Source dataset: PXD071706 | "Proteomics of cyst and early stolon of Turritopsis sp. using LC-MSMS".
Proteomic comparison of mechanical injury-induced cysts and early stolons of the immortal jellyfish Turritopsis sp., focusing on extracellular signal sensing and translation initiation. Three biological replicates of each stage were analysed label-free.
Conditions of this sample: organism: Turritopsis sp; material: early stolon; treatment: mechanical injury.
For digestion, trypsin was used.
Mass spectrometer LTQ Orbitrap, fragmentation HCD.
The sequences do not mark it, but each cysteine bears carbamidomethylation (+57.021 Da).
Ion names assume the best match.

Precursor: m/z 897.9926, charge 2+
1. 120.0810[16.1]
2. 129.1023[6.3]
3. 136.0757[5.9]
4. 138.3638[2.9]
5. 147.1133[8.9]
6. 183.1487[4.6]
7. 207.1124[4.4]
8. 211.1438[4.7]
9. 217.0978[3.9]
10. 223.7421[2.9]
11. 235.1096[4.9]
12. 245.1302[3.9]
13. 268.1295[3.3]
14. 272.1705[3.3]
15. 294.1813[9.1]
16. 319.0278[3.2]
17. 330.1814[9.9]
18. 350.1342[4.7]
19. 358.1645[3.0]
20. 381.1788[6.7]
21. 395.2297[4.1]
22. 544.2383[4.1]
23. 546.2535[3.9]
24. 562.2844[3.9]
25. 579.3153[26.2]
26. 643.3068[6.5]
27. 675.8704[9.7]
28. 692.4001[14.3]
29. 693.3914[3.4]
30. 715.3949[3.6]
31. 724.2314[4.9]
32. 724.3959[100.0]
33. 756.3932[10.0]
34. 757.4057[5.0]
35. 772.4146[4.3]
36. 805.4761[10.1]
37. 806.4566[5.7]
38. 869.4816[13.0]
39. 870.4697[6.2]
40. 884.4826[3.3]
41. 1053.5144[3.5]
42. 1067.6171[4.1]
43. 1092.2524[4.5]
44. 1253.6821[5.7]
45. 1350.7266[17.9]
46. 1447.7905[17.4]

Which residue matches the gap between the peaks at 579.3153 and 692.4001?
For a gap of 113.0848, the match is leucine or isoleucine (L/I), with residue mass 113.0841.

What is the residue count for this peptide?
Residues: 16.

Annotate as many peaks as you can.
{"120.0810": "immonium F", "129.1023": "y1-H2O", "136.0757": "immonium Y", "147.1133": "y1", "183.1487": "LP-CO internal", "207.1124": "a2", "211.1438": "LP internal", "217.0978": "b2-H2O", "235.1096": "b2", "294.1813": "y2", "330.1814": "b3-H2O", "350.1342": "GEY internal", "381.1788": "PPGE internal", "395.2297": "y3", "544.2383": "PPGEY internal", "546.2535": "PGEYV internal", "562.2844": "y5-NH3", "579.3153": "y5", "643.3068": "PPGEYV internal", "675.8704": "y12++", "692.4001": "y6", "715.3949": "y13-H2O++", "724.3959": "y13++", "1067.6171": "y9", "1253.6821": "y11", "1350.7266": "y12", "1447.7905": "y13"}

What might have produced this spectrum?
{"FSLPPGEYVILPSTFK": "99%"}